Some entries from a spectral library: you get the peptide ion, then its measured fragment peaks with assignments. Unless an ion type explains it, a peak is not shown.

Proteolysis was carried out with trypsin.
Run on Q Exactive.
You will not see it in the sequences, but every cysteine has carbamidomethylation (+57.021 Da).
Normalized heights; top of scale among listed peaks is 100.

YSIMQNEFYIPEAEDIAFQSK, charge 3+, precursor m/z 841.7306
```
199.108 (int. 15) = int. PE-CO
227.103 (int. 22) = int. PE
234.145 (int. 9) = y(2)
276.135 (int. 4) = int. FQ
298.140 (int. 14) = int. PEA
344.192 (int. 4) = y(3)-H2O
345.177 (int. 7) = y(3)-NH3
362.203 (int. 6) = y(3)
391.161 (int. 6) = int. NEF
427.183 (int. 7) = int. PEAE
509.272 (int. 19) = y(4)
519.220 (int. 5) = int. QNEF
542.209 (int. 20) = int. PEAED
580.309 (int. 22) = y(5)
655.294 (int. 8) = int. PEAEDI
693.393 (int. 11) = y(6)
808.422 (int. 14) = y(7)
866.368 (int. 13) = b(7)
937.463 (int. 13) = y(8)
995.427 (int. 4) = b(8)-H2O
996.420 (int. 7) = b(8)-NH3
1008.500 (int. 33) = y(9)
1013.439 (int. 9) = b(8)
1137.543 (int. 18) = y(10)
1234.595 (int. 100) = y(11)
```
Assignment confidence: firm

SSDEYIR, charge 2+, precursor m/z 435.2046
```
84.045 (int. 25) = imm E-H2O
86.097 (int. 94) = imm L/I
102.056 (int. 57) = imm E
136.076 (int. 82) = imm Y
147.077 (int. 51) = a(2)
175.072 (int. 29) = b(2)
175.119 (int. 96) = y(1)
271.177 (int. 16) = y(2)-NH3
288.203 (int. 100) = y(2)
451.267 (int. 56) = y(3)
580.309 (int. 61) = y(4)
695.337 (int. 70) = y(5)
782.366 (int. 17) = y(6)
```
Assignment confidence: firm

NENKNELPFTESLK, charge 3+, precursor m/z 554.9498
```
120.080 (int. 6) = imm F
129.103 (int. 8) = y(1)-H2O
130.087 (int. 5) = y(1)-NH3
147.113 (int. 8) = y(1)
216.098 (int. 5) = a(2)
217.133 (int. 10) = int. PF-CO
226.082 (int. 4) = b(2)-H2O
231.098 (int. 3) = int. TE
243.145 (int. 3) = int. NK
244.093 (int. 9) = b(2)
245.128 (int. 7) = int. PF
318.130 (int. 5) = int. TES
328.166 (int. 3) = int. PFT-H2O
346.177 (int. 7) = int. PFT
347.229 (int. 9) = y(3)
358.137 (int. 2) = b(3)
469.205 (int. 5) = b(4)-NH3
475.220 (int. 5) = int. PFTE
476.272 (int. 6) = y(4)
486.231 (int. 8) = b(4)
562.254 (int. 5) = int. PFTES
577.320 (int. 25) = y(5)
583.247 (int. 3) = b(5)-NH3
600.272 (int. 9) = b(5)
706.378 (int. 3) = y(6)-H2O
712.291 (int. 13) = b(6)-NH3
724.388 (int. 27) = y(6)
729.315 (int. 36) = b(6)
803.426 (int. 5) = y(7)-H2O
821.441 (int. 100) = y(7)
```
Assignment confidence: firm

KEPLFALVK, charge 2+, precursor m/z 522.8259
```
84.081 (int. 64) = imm K-NH3
86.097 (int. 57) = imm L/I
101.108 (int. 5) = a(1)
120.081 (int. 28) = imm F
129.102 (int. 100) = y(1)-H2O
130.086 (int. 15) = y(1)-NH3
147.113 (int. 39) = y(1)
228.171 (int. 9) = y(2)-H2O
240.134 (int. 22) = b(2)-H2O
246.181 (int. 49) = y(2)
258.145 (int. 9) = b(2)
332.197 (int. 8) = int. LFA
358.212 (int. 15) = int. PLF
394.258 (int. 9) = y(7) 2+
429.250 (int. 35) = int. PLFA
430.303 (int. 7) = y(4)
542.334 (int. 28) = int. PLFAL
577.372 (int. 14) = y(5)
641.404 (int. 8) = int. PLFALV
690.454 (int. 7) = y(6)
787.508 (int. 45) = y(7)
916.554 (int. 7) = y(8)
```
Assignment confidence: firm